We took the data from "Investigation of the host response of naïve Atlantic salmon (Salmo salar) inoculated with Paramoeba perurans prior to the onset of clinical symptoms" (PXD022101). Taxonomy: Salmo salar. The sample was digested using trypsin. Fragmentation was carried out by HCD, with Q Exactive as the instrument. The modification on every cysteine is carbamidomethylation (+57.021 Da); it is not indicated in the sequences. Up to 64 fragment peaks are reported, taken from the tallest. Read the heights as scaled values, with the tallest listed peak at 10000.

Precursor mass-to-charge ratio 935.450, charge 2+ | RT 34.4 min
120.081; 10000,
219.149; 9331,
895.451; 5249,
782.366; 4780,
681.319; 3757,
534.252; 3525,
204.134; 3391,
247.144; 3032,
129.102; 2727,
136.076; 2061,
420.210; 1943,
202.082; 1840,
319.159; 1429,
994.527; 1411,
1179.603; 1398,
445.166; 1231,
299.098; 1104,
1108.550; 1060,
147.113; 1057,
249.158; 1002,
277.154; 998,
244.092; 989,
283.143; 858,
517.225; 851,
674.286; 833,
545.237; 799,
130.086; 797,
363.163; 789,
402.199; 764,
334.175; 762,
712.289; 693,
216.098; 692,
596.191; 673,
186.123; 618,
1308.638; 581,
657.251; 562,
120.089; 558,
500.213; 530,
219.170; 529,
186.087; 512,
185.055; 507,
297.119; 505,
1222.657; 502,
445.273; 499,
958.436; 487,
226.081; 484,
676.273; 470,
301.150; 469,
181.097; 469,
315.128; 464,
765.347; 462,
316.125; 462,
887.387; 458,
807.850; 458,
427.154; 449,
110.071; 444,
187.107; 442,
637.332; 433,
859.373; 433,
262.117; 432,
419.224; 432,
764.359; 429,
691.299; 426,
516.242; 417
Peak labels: [(147.113, "y_1+ +K"), (204.134, "y_2+ +G"), (319.159, "y_3+ +N[Deamidated]"), (420.210, "y_4+ +T"), (534.252, "y_5+ +N"), (681.319, "y_6+ +F"), (782.366, "y_7+ +T"), (895.451, "y_8+ +L"), (994.527, "y_9+ +V"), (1179.603, "y_11+ +AN"), (1308.638, "y_12+ +E"), (247.144, "b_2+ +FV"), (334.175, "b_3+ +S"), (691.299, "b_6+ +NNE"), (129.102, "y_1-H2O+"), (130.086, "y_1-NH3+"), (186.123, "y_2-H2O+"), (187.107, "y_2-NH3+"), (301.150, "y_3-H2O+"), (402.199, "y_4-H2O+"), (516.242, "y_5-H2O+"), (517.225, "y_5-NH3+"), (764.359, "y_7-H2O+"), (765.347, "y_7-NH3+"), (545.237, "b_5-NH3+"), (219.149, "a_2+"), (186.087, "internal AN"), (202.082, "internal SN"), (216.098, "internal NT"), (226.081, "internal NE-H2O"), (244.092, "internal NE"), (262.117, "internal FN"), (297.119, "internal NEA-H2O"), (315.128, "internal NEA"), (316.125, "internal SNN"), (363.163, "internal TFN"), (445.166, "internal SNNE"), (120.081, "Imm-F")]
Best match: FVSNNEANVLTFNTN[Deamidated]GK
Certainty: almost certain, 99%
Other candidates: none found
Modifications: deamidation on N15
Formula: C81H124N22O29
Bond coverage: 13 of 16
Precursor neutral mass: 1868.885 Da
Order not fixed by the main ion series: F1-V2, A7-N8